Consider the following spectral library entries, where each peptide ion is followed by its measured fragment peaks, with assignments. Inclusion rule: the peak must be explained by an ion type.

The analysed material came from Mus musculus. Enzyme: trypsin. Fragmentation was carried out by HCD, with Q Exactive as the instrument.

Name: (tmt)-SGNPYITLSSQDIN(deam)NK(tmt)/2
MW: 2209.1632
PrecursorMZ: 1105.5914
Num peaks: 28
136.076 49 Imm-Y
230.170 999 intact tag
233.129 89 int. PY-CO
261.124 85 int. PY
289.207 64 a1
317.203 136 b1
346.230 22 a2
374.224 164 b2
376.276 212 y1
460.272 297 a3
473.293 117 y2-NH3
488.267 638 b3
490.319 740 y2
585.320 158 b4
605.346 109 y3
718.430 211 y4
720.387 262 a5
748.383 296 b5
833.467 138 a6
861.467 201 b6
944.500 64 b7-H2O
961.508 22 y6
962.517 129 b7
1048.547 47 y7
1097.081 20 parent-NH3^2
1135.577 106 y8
1249.668 38 b10
1349.707 62 y10
Estimated confidence: 99%

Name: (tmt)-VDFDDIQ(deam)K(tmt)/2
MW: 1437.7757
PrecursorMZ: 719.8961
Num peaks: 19
120.081 68 Imm-F
230.170 999 intact tag
301.243 187 a1
329.239 180 b1
376.276 382 y1
378.129 27 int. DFD
444.266 451 b2
505.319 145 y2
563.339 27 a3
591.332 31 b3
618.402 283 y3
706.361 172 b4
733.429 122 y4
821.388 327 b5
848.454 35 y5
934.471 55 b6
995.526 91 y6
1063.517 45 b7
1110.550 47 y7
Estimated confidence: 99%